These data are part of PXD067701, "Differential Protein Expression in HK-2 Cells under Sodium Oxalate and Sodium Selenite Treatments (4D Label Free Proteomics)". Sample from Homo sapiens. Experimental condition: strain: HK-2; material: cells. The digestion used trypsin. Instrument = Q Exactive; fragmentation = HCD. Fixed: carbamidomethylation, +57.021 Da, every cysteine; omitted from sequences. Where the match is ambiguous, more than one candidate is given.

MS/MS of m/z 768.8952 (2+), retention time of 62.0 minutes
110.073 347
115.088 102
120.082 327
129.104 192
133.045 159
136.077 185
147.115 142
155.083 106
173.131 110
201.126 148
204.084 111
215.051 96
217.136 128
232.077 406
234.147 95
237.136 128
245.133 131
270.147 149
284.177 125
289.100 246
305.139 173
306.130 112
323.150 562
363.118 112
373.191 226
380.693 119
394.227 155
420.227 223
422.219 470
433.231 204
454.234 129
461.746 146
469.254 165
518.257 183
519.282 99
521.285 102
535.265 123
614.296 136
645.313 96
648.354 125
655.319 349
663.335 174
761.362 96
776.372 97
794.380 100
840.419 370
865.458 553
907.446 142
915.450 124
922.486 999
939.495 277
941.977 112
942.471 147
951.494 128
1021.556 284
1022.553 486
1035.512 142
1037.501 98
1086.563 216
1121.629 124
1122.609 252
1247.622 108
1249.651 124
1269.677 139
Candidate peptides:
  ISSYFVSTMSSSIK	probable, 90%
Mods: none
Elemental formula: C68H109N15O23S
Share of listed intensity explained: 20%
Cleavages seen: 6 of 13
Source protein: Core histone macro-H2A.1 (MACROH2A1, O75367)
Location: 331-344
Species: Homo sapiens
Identified fragments: 147.115 = y1, 840.419 = y8, 939.495 = y9, 1086.563 = y10, 1249.651 = y11, 201.126 = b2, 129.104 = y1-H2O, 461.746 = y9-NH3 2+, 535.265 = y10-NH3 2+, 270.147 = b3-H2O, 173.131 = a2, 120.082 = imm F, 136.077 = imm Y